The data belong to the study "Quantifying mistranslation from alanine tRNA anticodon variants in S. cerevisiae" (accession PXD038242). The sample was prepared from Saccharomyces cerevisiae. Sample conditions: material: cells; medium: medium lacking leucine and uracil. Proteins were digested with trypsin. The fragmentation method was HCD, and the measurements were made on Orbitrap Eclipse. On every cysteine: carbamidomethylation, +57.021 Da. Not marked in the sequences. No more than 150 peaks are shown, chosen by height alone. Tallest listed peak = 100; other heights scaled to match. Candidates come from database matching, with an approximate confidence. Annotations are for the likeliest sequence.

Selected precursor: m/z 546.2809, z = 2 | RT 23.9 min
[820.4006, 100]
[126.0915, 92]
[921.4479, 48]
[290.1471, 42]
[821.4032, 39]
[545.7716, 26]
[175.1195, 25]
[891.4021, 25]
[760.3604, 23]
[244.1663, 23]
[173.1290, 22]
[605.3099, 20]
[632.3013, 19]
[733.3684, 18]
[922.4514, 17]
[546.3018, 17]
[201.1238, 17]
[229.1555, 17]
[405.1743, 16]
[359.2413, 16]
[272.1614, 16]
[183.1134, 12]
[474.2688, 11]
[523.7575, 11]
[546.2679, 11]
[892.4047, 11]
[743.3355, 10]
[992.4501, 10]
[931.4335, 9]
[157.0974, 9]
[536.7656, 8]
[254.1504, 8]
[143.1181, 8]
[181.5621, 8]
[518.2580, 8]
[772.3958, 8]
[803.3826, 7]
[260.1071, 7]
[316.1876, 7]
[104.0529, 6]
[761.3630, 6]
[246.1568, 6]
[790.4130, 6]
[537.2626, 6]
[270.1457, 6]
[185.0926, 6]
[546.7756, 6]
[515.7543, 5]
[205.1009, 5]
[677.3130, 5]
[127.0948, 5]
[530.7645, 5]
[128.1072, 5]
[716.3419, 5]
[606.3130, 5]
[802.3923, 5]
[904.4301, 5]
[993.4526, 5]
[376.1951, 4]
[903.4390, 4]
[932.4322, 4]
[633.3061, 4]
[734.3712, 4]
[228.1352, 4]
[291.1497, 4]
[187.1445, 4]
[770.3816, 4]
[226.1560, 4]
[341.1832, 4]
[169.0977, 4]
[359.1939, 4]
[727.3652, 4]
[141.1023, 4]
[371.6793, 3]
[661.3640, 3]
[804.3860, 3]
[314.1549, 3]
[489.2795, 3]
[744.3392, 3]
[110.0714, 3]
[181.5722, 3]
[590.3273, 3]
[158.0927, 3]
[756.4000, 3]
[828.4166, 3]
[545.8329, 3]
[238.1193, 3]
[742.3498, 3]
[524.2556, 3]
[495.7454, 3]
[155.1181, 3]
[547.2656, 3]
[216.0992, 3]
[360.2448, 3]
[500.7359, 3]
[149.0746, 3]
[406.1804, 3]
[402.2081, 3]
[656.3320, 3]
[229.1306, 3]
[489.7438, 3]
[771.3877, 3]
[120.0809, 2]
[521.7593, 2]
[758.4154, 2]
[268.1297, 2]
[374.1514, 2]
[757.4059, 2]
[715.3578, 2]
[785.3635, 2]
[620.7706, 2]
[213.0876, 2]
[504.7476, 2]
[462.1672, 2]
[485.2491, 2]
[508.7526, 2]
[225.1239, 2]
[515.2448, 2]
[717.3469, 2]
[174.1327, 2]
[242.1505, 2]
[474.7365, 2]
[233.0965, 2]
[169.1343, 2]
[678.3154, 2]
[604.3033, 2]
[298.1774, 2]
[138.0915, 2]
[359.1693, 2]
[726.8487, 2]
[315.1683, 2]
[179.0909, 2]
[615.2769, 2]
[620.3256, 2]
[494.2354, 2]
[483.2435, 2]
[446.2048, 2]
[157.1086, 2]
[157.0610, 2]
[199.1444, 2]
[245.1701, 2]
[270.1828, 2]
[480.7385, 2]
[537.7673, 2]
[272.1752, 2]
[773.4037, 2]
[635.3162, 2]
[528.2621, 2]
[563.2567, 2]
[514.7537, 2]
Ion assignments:
Imm-M	104.0529
Imm-K(ac)-17	126.0915
Imm-K(ac)-17 iso1	127.0948
a1	143.1181
y1-18	157.1086
y1-17	158.0927
y1	175.1195
y2-17	229.1306
a2	244.1663
a2 iso1	245.1701
y2	246.1568
b2-18	254.1504
b2	272.1614
b3-18	341.1832
b3	359.1939
y3	359.2413
y3 iso1	360.2448
internal-SQMD	462.1672
y4	474.2688
y5	605.3099
y5 iso1	606.3130
y6-18	715.3578
y6-17	716.3419
y6-17 iso1	717.3469
y6	733.3684
y6 iso1	734.3712
y7-18	802.3923
y7	820.4006
y7 iso1	821.4032
y8-18	903.4390
y8-17	904.4301
y8	921.4479
y8 iso1	922.4514
Assignment: K[+42.0106]TSQMDLAR [confident]
Modified residues: acetylation on K1
Molecular formula: C44H78N14O16S
Matched intensity: 45%
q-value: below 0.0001
Protein match: Exosome complex component RRP4 (RRP4, P38792)
Species: Saccharomyces cerevisiae
Precursor neutral mass: 1090.547 Da